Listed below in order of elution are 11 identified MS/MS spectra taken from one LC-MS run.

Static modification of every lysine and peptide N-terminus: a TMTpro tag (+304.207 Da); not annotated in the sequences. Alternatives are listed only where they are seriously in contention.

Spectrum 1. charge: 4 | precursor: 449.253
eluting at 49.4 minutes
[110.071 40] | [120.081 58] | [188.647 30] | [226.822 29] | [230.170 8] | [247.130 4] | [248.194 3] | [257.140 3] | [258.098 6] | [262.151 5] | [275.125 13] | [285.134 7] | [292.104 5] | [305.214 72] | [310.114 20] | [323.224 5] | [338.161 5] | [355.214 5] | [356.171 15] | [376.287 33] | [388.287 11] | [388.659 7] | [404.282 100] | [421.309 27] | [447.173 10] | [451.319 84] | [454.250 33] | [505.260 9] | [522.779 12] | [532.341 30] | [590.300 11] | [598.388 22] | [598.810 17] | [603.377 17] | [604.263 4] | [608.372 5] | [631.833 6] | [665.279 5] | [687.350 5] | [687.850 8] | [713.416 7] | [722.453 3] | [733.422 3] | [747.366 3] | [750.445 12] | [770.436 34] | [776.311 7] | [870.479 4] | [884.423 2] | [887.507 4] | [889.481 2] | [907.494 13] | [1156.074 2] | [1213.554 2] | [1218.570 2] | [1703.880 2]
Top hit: VQAFHHGDFK
Probability: 99%
Chemical formula: C71[13C]14H126N18[15N]4O20; Taxon: Bdellovibrio bacteriovorus; Order taken from the database: none
Assigned peaks: 404.282 = b1, 451.319 = y1, 305.214 = intact tag, 120.081 = immonium F, 110.071 = immonium H, 770.436 = y4, 454.250 = y5^2, 376.287 = a1, 532.341 = b2, 598.388 = y2, 310.114 = int(HGD), 598.810 = b8^2, 603.377 = b3, 356.171 = int(AFH), 907.494 = y5, 275.125 = int(HH), 750.445 = b4, 522.779 = y6^2, 590.300 = b8-17^2, 447.173 = int(HHGD), 687.850 = y9-17^2 M+1, 285.134 = int(FH), 713.416 = y3, 631.833 = y8^2, 687.350 = y9-17^2, 887.507 = b5, 247.130 = int(HH-28), 870.479 = b5-17, 722.453 = a4, 733.422 = b4-17, 257.140 = int(FH-28), 889.481 = y5-18

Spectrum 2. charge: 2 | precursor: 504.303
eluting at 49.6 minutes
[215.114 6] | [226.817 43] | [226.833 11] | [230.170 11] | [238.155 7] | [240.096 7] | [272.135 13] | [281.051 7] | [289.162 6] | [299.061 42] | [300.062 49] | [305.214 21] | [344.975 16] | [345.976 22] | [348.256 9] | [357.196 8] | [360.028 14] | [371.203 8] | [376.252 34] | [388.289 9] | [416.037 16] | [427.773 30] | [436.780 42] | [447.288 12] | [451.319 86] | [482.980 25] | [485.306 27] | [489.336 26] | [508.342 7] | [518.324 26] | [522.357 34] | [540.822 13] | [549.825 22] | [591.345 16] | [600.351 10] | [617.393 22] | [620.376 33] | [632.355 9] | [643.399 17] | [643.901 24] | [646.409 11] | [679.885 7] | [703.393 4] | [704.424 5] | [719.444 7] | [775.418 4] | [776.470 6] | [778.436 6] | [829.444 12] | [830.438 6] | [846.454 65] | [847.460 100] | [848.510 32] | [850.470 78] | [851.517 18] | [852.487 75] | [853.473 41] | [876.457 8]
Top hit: ALMVGGR
Probability: 90%
Chemical formula: C37[13C]7H79N11[15N]2O11S; Taxon: Bdellovibrio bacteriovorus; Order taken from the database: G6-R7
Assigned peaks: 376.252 = b1, 620.376 = b3, 489.336 = b2, 305.214 = intact tag, 272.135 = y3-17, 632.355 = y6, 348.256 = a1, 371.203 = y4-17, 719.444 = b4, 215.114 = y2-17, 289.162 = y3, 776.470 = b5

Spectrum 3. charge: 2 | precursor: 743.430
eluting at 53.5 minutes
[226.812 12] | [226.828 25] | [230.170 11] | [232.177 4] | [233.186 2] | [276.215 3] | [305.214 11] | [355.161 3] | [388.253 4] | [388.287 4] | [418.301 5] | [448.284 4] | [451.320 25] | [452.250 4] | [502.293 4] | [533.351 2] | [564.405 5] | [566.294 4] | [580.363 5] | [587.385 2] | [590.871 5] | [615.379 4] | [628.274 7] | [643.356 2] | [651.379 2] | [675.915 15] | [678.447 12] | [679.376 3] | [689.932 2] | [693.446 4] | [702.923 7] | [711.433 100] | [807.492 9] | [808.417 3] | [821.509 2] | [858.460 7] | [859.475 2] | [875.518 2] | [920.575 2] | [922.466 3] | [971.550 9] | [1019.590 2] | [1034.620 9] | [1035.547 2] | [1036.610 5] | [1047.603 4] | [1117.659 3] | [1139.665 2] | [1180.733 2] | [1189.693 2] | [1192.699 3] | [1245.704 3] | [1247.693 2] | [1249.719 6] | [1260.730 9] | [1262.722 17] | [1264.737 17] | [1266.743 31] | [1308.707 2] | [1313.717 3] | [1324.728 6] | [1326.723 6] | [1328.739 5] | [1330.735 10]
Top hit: M(ox)NIENLK
Probability: 95%
Chemical formula: C52[13C]14H114N12[15N]4O19S; Order taken from the database: none
Assigned peaks: 711.433 = prec-64^2, 451.320 = y1, 678.447 = y3, 305.214 = intact tag, 807.492 = y4, 1034.620 = y6, 971.550 = b6-64, 858.460 = b5-64, 564.405 = y2, 452.250 = b1, 502.293 = b2-64, 566.294 = b2, 615.379 = b3-64, 808.417 = b4, 922.466 = b5, 679.376 = b3, 651.379 = a3, 920.575 = y5, 1035.547 = b6

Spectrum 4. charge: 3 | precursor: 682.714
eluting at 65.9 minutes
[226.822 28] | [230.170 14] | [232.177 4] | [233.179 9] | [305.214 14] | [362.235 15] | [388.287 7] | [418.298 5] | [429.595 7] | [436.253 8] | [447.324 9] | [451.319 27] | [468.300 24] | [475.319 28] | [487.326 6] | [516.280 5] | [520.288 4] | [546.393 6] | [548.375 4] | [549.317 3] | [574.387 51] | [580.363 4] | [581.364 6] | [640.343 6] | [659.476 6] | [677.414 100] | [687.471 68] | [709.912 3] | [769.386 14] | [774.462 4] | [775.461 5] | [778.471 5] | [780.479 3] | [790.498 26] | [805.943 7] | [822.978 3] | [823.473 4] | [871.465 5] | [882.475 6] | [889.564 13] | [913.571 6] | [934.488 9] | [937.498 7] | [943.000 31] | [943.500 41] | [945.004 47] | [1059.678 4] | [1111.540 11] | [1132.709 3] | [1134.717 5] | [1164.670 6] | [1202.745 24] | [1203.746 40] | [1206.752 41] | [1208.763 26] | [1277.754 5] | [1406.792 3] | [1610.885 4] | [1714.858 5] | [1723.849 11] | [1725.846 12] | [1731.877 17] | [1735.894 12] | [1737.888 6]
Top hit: MGFEINDTNLKR
Probability: 90%
Chemical formula: C77[13C]14H150N20[15N]4O26S; Taxon: Bdellovibrio bacteriovorus; Order taken from the database: G2-F3, N6-D7, T8-R12
Assigned peaks: 468.300 = y5^2, 305.214 = intact tag, 769.386 = b4, 1111.540 = b7, 436.253 = b1, 805.943 = y11^2, 640.343 = b3, 882.475 = b5, 1164.670 = y7, 1277.754 = y8, 1610.885 = y11, 1406.792 = y9

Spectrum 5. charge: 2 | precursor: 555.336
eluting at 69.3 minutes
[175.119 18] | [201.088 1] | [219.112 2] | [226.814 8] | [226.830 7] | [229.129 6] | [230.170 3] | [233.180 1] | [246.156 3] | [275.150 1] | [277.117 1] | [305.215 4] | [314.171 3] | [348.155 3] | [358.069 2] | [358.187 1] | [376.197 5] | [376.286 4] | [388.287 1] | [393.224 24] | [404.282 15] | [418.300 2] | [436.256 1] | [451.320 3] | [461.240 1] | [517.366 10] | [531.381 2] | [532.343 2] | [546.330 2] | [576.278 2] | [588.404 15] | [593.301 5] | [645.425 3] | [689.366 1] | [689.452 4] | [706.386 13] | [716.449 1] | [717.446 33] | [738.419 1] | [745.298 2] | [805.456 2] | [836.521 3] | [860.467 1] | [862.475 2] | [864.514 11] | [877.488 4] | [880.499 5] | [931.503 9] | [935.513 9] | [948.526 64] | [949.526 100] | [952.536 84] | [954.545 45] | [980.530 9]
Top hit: VLAEFAR
Probability: 99%
Chemical formula: C45[13C]7H85N11[15N]2O13; Taxon: Bdellovibrio bacteriovorus; Order taken from the database: none
Assigned peaks: 717.446 = b4, 393.224 = y3, 175.119 = y1, 588.404 = b3, 404.282 = b1, 706.386 = y6, 864.514 = b5, 517.366 = b2, 229.129 = y2-17, 376.197 = y3-17, 593.301 = y5, 376.286 = a1, 305.215 = intact tag, 689.452 = a4, 246.156 = y2, 314.171 = int(LAE), 348.155 = int(AEF), 836.521 = a5, 546.330 = prec-18^2, 576.278 = y5-17, 461.240 = int(LAEF), 689.366 = y6-17

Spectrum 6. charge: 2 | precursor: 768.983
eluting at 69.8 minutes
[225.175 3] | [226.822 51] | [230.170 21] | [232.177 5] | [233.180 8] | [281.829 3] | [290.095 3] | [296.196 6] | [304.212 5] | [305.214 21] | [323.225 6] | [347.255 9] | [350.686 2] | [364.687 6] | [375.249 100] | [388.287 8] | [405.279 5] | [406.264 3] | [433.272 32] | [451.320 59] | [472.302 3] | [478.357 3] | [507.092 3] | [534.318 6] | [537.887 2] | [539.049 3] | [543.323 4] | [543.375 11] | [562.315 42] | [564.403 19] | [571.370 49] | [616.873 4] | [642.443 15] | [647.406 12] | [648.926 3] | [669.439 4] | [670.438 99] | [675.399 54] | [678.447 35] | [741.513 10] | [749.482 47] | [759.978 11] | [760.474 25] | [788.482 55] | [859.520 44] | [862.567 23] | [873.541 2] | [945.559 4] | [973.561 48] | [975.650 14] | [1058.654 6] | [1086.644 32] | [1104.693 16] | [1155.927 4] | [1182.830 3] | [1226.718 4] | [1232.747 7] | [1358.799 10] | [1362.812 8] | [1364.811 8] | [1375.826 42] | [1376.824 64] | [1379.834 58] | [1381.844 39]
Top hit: QELLANIK
Probability: 99%
Chemical formula: C57[13C]14H123N13[15N]4O19; Taxon: Bdellovibrio bacteriovorus; Order taken from the database: none
Assigned peaks: 375.249 = y4^2, 451.320 = y1, 788.482 = b4, 675.399 = b3, 973.561 = b6, 749.482 = y4, 859.520 = b5, 562.315 = b2, 678.447 = y3, 1086.644 = b7, 433.272 = b1, 760.474 = prec-17^2, 862.567 = y5, 305.214 = intact tag, 564.403 = y2, 1104.693 = y7, 975.650 = y6, 647.406 = a3, 759.978 = prec-18^2, 534.318 = a2, 1058.654 = a7, 405.279 = a1

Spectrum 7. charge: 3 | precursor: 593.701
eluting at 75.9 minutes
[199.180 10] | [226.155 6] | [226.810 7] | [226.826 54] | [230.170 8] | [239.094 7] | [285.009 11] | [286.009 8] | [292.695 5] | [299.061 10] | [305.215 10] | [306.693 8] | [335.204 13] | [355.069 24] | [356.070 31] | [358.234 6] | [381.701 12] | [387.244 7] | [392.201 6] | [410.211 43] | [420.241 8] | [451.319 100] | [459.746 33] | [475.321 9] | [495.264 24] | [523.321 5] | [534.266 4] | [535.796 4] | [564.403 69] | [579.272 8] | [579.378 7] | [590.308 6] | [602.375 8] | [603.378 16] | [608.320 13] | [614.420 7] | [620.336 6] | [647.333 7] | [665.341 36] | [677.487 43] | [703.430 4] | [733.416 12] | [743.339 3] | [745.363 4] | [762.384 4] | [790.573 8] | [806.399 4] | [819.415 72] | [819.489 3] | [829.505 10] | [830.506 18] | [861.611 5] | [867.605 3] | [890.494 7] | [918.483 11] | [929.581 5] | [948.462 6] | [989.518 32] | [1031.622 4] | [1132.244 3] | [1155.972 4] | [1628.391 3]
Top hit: DTSGPGVAILIK
Probability: 99%
Chemical formula: C68[13C]14H141N15[15N]4O23; Taxon: Bdellovibrio bacteriovorus; Order taken from the database: T2-S3, P5-G6
Assigned peaks: 451.319 = y1, 819.415 = b6, 564.403 = y2, 677.487 = y3, 665.341 = b4, 989.518 = b8, 608.320 = b3, 918.483 = b7, 305.215 = intact tag, 420.241 = b1, 790.573 = y4, 890.494 = a7, 647.333 = b4-18, 590.308 = b3-18, 861.611 = y5

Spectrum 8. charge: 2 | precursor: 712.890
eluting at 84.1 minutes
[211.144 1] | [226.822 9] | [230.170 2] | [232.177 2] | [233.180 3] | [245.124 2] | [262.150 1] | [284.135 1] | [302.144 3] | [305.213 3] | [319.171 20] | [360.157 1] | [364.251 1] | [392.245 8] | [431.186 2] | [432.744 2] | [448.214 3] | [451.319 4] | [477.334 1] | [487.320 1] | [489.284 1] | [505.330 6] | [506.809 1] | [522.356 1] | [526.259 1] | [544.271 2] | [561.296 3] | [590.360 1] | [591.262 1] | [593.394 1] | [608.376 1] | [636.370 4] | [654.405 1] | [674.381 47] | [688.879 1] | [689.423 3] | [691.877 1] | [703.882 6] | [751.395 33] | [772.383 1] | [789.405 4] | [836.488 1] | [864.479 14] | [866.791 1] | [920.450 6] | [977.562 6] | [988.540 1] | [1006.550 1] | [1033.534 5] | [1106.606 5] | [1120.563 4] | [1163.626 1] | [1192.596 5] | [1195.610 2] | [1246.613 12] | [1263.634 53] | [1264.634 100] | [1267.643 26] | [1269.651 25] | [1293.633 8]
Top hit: SIMDILEGSR
Probability: 99%
Chemical formula: C54[13C]7H106N14[15N]2O20S; Taxon: Bdellovibrio bacteriovorus; Order taken from the database: S9-R10
Assigned peaks: 674.381 = y6, 751.395 = b4, 319.171 = y3, 864.479 = b5, 392.245 = b1, 977.562 = b6, 703.882 = prec-18^2, 920.450 = y8, 505.330 = b2, 1033.534 = y9, 1106.606 = b7, 636.370 = b3, 789.405 = y7, 302.144 = y3-17, 561.296 = y5, 305.213 = intact tag, 448.214 = y4, 431.186 = y4-17, 544.271 = y5-17, 245.124 = y2-17, 772.383 = y7-17, 360.157 = int(IMD), 262.150 = y2, 608.376 = a3, 477.334 = a2, 836.488 = a5, 364.251 = a1, 487.320 = b2-18, 1163.626 = b8

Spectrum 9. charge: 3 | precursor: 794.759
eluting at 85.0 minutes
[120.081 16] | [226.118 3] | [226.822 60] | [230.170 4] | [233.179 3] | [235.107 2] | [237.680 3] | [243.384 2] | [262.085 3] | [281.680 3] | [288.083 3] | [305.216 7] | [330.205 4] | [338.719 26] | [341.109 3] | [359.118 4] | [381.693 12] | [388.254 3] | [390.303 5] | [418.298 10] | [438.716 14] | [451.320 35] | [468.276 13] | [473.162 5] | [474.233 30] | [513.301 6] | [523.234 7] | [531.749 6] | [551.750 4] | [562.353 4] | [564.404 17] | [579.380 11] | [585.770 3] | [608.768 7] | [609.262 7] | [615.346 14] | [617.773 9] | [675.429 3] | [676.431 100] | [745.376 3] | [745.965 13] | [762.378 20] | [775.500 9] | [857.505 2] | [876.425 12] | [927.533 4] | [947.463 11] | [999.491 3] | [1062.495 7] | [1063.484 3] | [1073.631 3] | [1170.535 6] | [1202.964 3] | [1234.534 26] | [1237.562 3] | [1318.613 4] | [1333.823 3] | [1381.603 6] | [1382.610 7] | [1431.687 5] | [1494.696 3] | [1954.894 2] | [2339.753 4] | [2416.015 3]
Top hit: YFM(ox)NADGDFLLVPQK
Probability: 99%
Chemical formula: C98[13C]14H170N20[15N]4O30S; Taxon: Bdellovibrio bacteriovorus; Order taken from the database: G7-D8
Assigned peaks: 676.431 = y3, 451.320 = y1, 338.719 = y3^2, 1234.534 = b8, 762.378 = b3, 120.081 = immonium F, 615.346 = b2, 468.276 = b1, 876.425 = b4, 579.380 = y2, 947.463 = b5, 775.500 = y4, 305.216 = intact tag, 1062.495 = b6, 1382.610 = b9 M+1, 1170.535 = b8-64, 1381.603 = b9, 330.205 = y3-17^2, 562.353 = y2-17, 359.118 = int(ADGD), 1494.696 = b10, 226.118 = int(PQ), 281.680 = y2-17^2, 288.083 = int(DGD), 388.254 = y4^2, 262.085 = int(M(ox)N)

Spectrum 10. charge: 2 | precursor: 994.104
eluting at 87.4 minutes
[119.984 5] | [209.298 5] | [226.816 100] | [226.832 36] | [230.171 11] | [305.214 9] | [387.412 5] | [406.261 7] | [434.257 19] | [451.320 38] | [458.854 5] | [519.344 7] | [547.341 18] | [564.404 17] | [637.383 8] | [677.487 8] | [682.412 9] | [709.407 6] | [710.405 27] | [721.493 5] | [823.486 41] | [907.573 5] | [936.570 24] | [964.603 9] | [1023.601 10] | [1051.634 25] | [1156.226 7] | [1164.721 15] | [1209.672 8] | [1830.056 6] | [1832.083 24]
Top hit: ELYLISGETLLK
Probability: 99%
Chemical formula: C80[13C]14H157N15[15N]4O26; Taxon: Bdellovibrio bacteriovorus; Order taken from the database: none
Assigned peaks: 823.486 = b4, 451.320 = y1, 710.405 = b3, 1051.634 = y7, 936.570 = b5, 434.257 = b1, 547.341 = b2, 564.404 = y2, 1164.721 = y8, 1023.601 = b6, 682.412 = a3, 305.214 = intact tag, 964.603 = y6, 677.487 = y3, 1209.672 = b8, 406.261 = a1, 519.344 = a2, 907.573 = y5

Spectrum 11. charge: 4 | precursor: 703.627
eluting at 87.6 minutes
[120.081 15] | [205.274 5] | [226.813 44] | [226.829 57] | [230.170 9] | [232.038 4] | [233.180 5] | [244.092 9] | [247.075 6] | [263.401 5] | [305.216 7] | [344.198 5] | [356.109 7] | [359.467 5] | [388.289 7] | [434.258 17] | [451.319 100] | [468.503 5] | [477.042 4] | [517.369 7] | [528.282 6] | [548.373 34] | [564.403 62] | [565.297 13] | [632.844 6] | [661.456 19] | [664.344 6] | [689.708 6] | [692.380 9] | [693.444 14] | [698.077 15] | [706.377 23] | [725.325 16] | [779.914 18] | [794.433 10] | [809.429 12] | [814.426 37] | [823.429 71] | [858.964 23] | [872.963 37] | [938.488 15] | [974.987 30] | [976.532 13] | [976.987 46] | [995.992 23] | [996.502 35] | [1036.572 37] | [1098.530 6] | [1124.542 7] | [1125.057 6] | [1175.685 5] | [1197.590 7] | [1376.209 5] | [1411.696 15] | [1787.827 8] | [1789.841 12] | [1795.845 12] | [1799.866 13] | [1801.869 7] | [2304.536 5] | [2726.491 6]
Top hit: ETEFSRPLFFSVMDQELK
Probability: 99%
Chemical formula: C116[13C]14H201N25[15N]4O37S; Taxon: Bdellovibrio bacteriovorus; Order taken from the database: T2-E3, F4-L8
Assigned peaks: 451.319 = y1, 823.429 = b11^2, 564.403 = y2, 814.426 = b11-18^2, 872.963 = b12^2, 996.502 = b14^2 M+1, 706.377 = b9^2, 995.992 = b14^2, 779.914 = b10^2, 434.258 = b1, 120.081 = immonium F, 938.488 = b13^2, 693.444 = y3, 244.092 = int(DQ), 1124.542 = b16^2, 305.216 = intact tag, 632.844 = b8^2, 664.344 = b3, 247.075 = int(MD)

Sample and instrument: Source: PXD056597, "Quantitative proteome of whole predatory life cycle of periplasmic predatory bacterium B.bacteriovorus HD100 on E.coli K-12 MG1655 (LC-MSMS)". The biological material was derived from Bdellovibrio bacteriovorus HD100. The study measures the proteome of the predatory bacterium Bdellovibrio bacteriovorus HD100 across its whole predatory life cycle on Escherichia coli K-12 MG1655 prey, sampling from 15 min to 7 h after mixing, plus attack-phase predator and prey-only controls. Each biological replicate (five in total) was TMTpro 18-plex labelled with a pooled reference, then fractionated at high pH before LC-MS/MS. Sample conditions: strain: HD100 and K-12 MG1655; material: cell pellet; genotype: wild type; medium: Ca/HEPES buffer. Digestion of the proteins employed trypsin. The measurements were made on Orbitrap Fusion Lumos.